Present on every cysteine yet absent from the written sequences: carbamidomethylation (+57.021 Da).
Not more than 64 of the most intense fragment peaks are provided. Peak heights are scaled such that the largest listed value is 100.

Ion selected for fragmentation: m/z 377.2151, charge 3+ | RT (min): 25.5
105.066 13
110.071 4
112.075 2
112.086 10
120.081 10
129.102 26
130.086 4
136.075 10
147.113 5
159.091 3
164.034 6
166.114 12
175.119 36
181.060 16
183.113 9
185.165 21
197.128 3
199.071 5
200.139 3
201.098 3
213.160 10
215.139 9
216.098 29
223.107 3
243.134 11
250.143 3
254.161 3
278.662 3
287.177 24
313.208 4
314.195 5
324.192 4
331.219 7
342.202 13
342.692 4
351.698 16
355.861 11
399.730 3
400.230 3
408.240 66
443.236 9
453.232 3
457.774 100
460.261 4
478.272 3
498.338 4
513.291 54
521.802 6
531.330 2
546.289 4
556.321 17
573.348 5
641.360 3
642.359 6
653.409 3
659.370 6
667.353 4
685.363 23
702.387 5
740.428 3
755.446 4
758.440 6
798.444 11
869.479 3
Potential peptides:
- SQVLELERR [99%]
Calculated mass: 1128.6251 Da
Precursor error: -1.5 ppm
Share of listed intensity explained: 73%
Stretches of unproven order: none
Labelled peaks:
175.119 y1
331.219 y2
166.114 y2^2
460.261 y3
573.348 y4
287.177 y4^2
702.387 y5
351.698 y5^2
408.240 y6^2
457.774 y7^2
521.802 y8^2
216.098 b2
313.208 y2-H2O
314.195 y2-NH3
443.236 y3-NH3
556.321 y4-NH3
278.662 y4-NH3^2
685.363 y5-NH3
342.692 y5-H2O^2
798.444 y6-NH3
399.730 y6-NH3^2
513.291 y8-NH3^2
199.071 b2-NH3
185.165 int. VL-CO
213.160 int. VL
215.139 int. LE-CO
243.134 int. LE
324.192 int. VLE-H2O
342.202 int. VLE
112.086 imm(R-NH3)

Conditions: Sample conditions: run type: standard. MS/MS fragmentation: HCD. Origin: chemical peptide synthesis.